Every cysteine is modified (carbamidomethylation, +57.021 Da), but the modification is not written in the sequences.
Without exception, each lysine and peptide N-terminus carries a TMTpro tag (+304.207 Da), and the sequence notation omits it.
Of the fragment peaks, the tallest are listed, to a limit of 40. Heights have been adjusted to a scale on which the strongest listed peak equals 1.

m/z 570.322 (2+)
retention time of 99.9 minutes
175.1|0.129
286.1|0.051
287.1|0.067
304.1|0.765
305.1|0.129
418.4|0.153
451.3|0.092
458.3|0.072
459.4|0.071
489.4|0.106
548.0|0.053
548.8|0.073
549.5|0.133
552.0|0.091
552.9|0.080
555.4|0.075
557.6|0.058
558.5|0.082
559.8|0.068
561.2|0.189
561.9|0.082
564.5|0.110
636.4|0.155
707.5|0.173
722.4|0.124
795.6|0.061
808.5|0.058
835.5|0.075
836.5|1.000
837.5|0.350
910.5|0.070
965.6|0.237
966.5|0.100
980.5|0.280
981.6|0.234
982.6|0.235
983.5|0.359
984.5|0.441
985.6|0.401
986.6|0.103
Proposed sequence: LAFAEER
Estimated confidence: confident
Chemical formula: C45[13C]7H83N11[15N]2O15 | Bond coverage: 6 of 6 | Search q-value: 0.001 | From protein: Centromere protein F (CENPF, P49454) | Location: 1089-1095 | Species: Homo sapiens
Fragment ions:
836.5 → b5
304.1 → y2
837.5 → b5+i
965.6 → b6
561.2 → parent-H2O²⁺
707.5 → b4
636.4 → b3
418.4 → b1
175.1 → y1
722.4 → y6
489.4 → b2
966.5 → b6+i
287.1 → y2-NH3
808.5 → a5
286.1 → y2-H2O

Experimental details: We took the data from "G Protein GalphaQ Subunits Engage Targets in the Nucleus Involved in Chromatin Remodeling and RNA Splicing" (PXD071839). The origin of the sample is Homo sapiens. Experimental condition: strain: HEK293A; material: cells; extract: streptavidin pulldown of biotinylated proteins; multiplexed conditions: Galphaq(Q209L)-TurboID, Galphaq(wild type)-TurboID, TurboID-CaaX control. The sample was digested using trypsin. For these measurements the instrument was Orbitrap Fusion and fragmentation was done by CID. The fragment scans are low resolution (about ±0.5 m/z).